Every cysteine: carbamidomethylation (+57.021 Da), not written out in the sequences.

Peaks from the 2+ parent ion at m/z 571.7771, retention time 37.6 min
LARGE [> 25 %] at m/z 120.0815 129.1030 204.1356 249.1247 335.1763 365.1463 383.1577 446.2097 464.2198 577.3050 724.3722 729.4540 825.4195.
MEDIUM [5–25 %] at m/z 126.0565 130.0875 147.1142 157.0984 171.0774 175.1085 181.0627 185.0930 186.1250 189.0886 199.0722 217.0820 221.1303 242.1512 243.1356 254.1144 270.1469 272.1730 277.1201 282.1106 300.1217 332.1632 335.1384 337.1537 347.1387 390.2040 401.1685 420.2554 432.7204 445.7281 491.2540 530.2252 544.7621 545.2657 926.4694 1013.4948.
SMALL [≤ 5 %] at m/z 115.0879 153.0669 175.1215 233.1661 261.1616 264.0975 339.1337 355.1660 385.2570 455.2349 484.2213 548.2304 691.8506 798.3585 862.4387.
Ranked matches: {"ESTTFIEMGK": 0.99}
Intensity explained: 63%; From protein: Phosphatidylinositol N-acetylglucosaminyltransferase subunit H (PIGH, Q14442); Protein positions: 109-118; Organism: Homo sapiens; Observed mass: 1141.540 Da; Residues whose order the peaks leave open: none
Labelled peaks: immonium F = 120.0815; y1-H2O = 129.1030; y1-NH3 = 130.0875; y1 = 147.1142; y2-H2O = 186.1250; a2 = 189.0886; b2-H2O = 199.0722; y2 = 204.1356; b2 = 217.0820; internal TF-CO = 221.1303; internal FI-CO = 233.1661; internal IE = 243.1356; internal TF = 249.1247; internal FI = 261.1616; b3-H2O = 300.1217; y3 = 335.1763; internal FIE = 390.2040; b4-H2O = 401.1685; y4-H2O = 446.2097; y4 = 464.2198; internal TFIE = 491.2540; b5-H2O = 548.2304; y5 = 577.3050; y6 = 724.3722; y7 = 825.4195; y8 = 926.4694; y9 = 1013.4948

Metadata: Derived from Homo sapiens. Digest: trypsin. The fragments were produced by HCD.